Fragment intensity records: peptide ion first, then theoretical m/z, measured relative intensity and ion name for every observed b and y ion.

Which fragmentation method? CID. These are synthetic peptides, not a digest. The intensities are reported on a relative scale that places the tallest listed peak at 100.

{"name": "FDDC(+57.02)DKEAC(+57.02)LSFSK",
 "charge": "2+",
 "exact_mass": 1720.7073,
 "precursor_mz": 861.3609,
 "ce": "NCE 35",
 "mass": [1575.6090, 1488.5770, 1459.6191, 1344.5923, 1341.5085, 1254.4766, 1184.5616, 1141.3925, 1069.5347, 981.3618, 941.4397, 910.3247, 812.3971, 787.8267, 781.2821, 741.3600, 730.3132, 672.7997, 671.2579, 653.1872, 627.7419, 592.7844, 581.3293, 538.1602, 535.2710, 468.2453, 381.2133, 378.1296, 263.1026],
 "rel_int": [4, 6, 1, 2, 6, 12, 9, 8, 26, 9, 31, 14, 33, 12, 6, 18, 100, 37, 1, 14, 2, 2, 10, 3, 3, 20, 9, 5, 2],
 "ann": ["b13", "b12", "y12", "y11", "b11", "b10", "y10", "b9", "y9", "b8", "y8", "b7", "y7", "y13 2+", "b6", "y6", "y12 2+", "y11 2+", "b11 2+", "b5", "b10 2+", "y10 2+", "y5", "b4", "y9 2+", "y4", "y3", "b3", "b2"]}

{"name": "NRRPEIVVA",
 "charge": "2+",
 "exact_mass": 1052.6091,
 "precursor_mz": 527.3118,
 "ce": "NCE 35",
 "mass": [865.5002, 783.4723, 766.4318, 653.3478, 627.3712, 482.7880, 470.2903, 433.2538, 427.2524, 392.2398, 383.7196, 327.1775, 271.1513, 262.6562, 189.1234],
 "rel_int": [4, 8, 2, 2, 7, 100, 8, 80, 16, 2, 29, 59, 5, 3, 8],
 "ann": ["b7", "y7", "b6", "b5", "y6", "b8 2+", "y8 2+", "b7 2+", "b3", "y7 2+", "b6 2+", "b5 2+", "b2", "b4 2+", "y2"]}

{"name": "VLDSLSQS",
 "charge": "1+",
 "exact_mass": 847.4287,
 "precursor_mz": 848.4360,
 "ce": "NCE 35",
 "mass": [749.3676, 743.3934, 636.2835, 615.3348, 528.3028, 521.2566, 434.2245, 415.2187, 328.1867, 321.1405],
 "rel_int": [98, 100, 9, 28, 51, 8, 5, 19, 6, 3],
 "ann": ["y7", "b7", "y6", "b6", "b5", "y5", "y4", "b4", "b3", "y3"]}

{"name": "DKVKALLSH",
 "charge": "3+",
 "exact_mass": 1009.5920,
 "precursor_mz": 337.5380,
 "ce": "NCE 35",
 "mass": [542.3297, 540.3140, 471.2926, 469.2769, 448.2898, 428.2686, 384.7525, 384.2423, 356.1928, 343.1976, 328.2105, 271.6685, 270.6606, 244.1292, 243.1088, 236.1499, 235.1421, 178.6001, 156.0768],
 "rel_int": [6, 43, 22, 39, 19, 7, 48, 76, 100, 15, 48, 15, 20, 19, 31, 7, 20, 4, 61],
 "ann": ["b5", "y5", "b4", "y4", "y8 2+", "b8 2+", "b7 2+", "y7 2+", "y3", "b3", "b6 2+", "b5 2+", "y5 2+", "b2", "y2", "b4 2+", "y4 2+", "y3 2+", "y1"]}

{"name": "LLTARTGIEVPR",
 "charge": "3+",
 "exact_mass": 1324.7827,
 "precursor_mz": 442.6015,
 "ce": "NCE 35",
 "mass": [613.3668, 606.8566, 555.3613, 550.3146, 500.2827, 413.7609, 399.2602, 371.2401, 272.1717, 227.1754],
 "rel_int": [2, 4, 2, 100, 9, 3, 6, 2, 1, 11],
 "ann": ["y5", "y11 2+", "b5", "y10 2+", "y4", "b8 2+", "b4", "y3", "y2", "b2"]}

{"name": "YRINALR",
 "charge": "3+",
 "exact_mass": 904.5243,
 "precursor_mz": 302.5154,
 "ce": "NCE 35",
 "mass": [371.7378, 359.2401, 320.1717, 293.6872, 288.2030, 274.1530, 175.1190],
 "rel_int": [33, 67, 33, 33, 100, 67, 33],
 "ann": ["y6 2+", "y3", "b2", "y5 2+", "y2", "b4 2+", "y1"]}